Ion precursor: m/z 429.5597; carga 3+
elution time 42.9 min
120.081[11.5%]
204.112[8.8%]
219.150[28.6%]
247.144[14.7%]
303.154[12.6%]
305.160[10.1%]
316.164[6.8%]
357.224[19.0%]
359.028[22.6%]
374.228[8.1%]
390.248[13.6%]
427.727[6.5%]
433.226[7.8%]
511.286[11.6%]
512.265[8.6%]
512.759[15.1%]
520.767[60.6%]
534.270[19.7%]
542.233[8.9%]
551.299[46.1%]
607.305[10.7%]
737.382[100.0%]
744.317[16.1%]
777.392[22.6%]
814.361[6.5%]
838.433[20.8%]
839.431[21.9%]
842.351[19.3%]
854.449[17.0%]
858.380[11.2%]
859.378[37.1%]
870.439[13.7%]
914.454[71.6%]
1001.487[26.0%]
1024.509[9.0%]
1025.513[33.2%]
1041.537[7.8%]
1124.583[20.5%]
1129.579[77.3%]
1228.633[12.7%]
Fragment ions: 390.248 is y(3) | 854.449 is y(7) | 427.727 is y(7)^2 | 520.767 is y(8)^2 | 374.228 is z(3) | 511.286 is z(4) | 737.382 is z(6) | 838.433 is z(7) | 1024.509 is z(8) | 512.759 is z(8)^2 | 247.144 is b(2) | 433.226 is b(3) | 534.270 is b(4) | 551.299 is c(4) | 777.392 is c(6) | 914.454 is c(7) | 1001.487 is c(8) | 1129.579 is c(9) | 1025.513 is z(8)+H | 1124.583 is z(9)+H | 219.150 is a(2) | 120.081 is Imm-F | 839.431 is z(7) 13C
Top candidate: FVWTEPHSKR, probability 99%
PTMs: none | Formula: C60H87N17O15 | Precursor error: +0.4 ppm | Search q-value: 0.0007 | Observed mass: 1285.657 Da

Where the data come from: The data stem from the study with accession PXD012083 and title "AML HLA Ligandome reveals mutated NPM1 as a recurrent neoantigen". Sample source (organism): Homo sapiens. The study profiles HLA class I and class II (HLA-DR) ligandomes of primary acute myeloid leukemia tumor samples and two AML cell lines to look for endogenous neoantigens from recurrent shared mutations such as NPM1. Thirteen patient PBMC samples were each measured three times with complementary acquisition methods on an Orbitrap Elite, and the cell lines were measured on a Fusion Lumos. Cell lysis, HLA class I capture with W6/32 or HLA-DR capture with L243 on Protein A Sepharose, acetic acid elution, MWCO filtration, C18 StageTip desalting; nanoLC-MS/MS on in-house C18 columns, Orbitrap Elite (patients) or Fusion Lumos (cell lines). Enzyme field: none; sample not digested. Fragmentation mode: EThcD.